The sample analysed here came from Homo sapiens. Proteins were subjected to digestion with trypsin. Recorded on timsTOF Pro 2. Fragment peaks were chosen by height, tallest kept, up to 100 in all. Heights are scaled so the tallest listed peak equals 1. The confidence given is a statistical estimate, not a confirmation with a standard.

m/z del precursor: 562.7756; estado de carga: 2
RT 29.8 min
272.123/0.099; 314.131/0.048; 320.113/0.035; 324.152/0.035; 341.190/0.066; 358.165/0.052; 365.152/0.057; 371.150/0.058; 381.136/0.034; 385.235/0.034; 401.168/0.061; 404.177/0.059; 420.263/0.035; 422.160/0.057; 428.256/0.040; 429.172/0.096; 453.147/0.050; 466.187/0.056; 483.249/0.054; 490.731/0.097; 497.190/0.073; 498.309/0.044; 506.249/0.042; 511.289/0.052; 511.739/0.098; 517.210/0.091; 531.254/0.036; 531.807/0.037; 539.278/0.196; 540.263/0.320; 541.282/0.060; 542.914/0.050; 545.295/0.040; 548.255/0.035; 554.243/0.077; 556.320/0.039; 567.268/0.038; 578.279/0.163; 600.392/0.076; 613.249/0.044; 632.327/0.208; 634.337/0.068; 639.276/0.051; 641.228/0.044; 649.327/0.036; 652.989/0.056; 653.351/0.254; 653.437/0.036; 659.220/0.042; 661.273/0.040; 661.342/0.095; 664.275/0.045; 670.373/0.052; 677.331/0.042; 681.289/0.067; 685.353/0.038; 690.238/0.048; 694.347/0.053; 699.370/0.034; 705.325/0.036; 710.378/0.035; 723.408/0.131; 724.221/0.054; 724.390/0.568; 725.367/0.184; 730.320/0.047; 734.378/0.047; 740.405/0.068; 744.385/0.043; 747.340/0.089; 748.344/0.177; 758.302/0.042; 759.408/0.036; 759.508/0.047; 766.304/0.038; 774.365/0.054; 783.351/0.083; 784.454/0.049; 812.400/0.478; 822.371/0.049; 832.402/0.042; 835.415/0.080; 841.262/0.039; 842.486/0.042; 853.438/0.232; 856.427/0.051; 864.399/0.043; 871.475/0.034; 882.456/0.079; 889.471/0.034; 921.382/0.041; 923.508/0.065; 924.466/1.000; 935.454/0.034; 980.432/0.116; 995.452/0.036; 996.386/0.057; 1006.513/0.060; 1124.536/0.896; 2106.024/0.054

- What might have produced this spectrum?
  AEAEALYQ(deam)TK (95%)

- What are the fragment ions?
  y4 at 540.26, y5 at 653.35, y6 at 724.39, y7 at 853.44, y8 at 924.47, b3 at 272.12, b4 at 401.17, b7 at 748.34, y7-18 at 835.42, b6-18 at 567.27

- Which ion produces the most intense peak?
  m/z 924.466 corresponds to y8, i.e. the last 8 residues (AEALYQTK), charge 1+.